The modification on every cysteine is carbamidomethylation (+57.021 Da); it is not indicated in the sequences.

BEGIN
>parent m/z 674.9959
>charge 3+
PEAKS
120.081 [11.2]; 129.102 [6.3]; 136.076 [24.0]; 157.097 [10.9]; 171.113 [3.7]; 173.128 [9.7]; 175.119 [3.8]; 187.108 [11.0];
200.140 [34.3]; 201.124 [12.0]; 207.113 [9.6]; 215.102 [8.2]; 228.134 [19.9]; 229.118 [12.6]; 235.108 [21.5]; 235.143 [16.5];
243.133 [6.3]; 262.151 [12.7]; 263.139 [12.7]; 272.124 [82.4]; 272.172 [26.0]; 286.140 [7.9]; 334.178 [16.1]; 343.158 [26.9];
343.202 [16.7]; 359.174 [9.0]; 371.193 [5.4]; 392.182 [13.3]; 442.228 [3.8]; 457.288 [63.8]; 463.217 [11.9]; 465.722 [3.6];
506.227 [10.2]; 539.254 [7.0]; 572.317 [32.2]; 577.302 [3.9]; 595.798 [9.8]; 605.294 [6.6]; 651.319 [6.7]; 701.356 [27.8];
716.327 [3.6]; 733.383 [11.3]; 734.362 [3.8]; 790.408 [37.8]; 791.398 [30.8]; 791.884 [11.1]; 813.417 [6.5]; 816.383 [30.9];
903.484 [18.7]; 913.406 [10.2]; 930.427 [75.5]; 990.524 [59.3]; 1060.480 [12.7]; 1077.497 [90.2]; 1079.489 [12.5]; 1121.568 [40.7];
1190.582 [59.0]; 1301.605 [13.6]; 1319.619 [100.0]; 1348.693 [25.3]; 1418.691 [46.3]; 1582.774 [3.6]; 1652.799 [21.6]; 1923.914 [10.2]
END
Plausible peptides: {"VGDVAYVELFNDEN(+0.98)GKPR": "99%"}
Modified residues: deamidation on N14 | Formula: C89H135N23O31 | Monoisotopic mass: 2021.9694 Da | Mass error: -1.8 ppm | Observed mass: 2021.966 Da
Marked peaks: 120.081: imm(F); 129.102: a2; 136.076: imm(Y); 157.097: b2; 171.113: internal VA; 175.119: y1; 187.108: internal DV-CO; 201.124: internal VE-CO; 207.113: internal AY-CO; 215.102: internal DV; 229.118: internal VE; 235.108: internal AY; 235.143: internal YV-CO; 243.133: internal EL; 263.139: internal YV; 272.124: b3; 272.172: y2; 286.140: internal DVA; 334.178: internal VAY; 371.193: b4; 392.182: internal YVE; 442.228: b5; 457.288: y4; 463.217: internal AYVE; 465.722: y8 2+; 539.254: y9 2+; 572.317: y5; 577.302: a6; 595.798: y10 2+; 605.294: b6; 651.319: y11-H2O 2+; 701.356: y6; 816.383: y7; 913.406: y8-NH3; 930.427: y8; 1060.480: y9-NH3; 1077.497: y9; 1190.582: y10; 1301.605: y11-H2O; 1319.619: y11; 1418.691: y12; 1652.799: y14; 1923.914: y17

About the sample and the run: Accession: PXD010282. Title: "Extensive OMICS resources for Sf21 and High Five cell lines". The study covers Spodoptera frugiperda and Trichoplusia ni. Conditions of this sample: strain: High Five; material: cells; extract: tryptic peptides, high pH reversed-phase prefractionated; method: MaxQuant Andromeda peak list, HCD FTMS. Digest: trypsin. Fragment m/z values are singly charged equivalents where a charge could be assigned, and as recorded otherwise.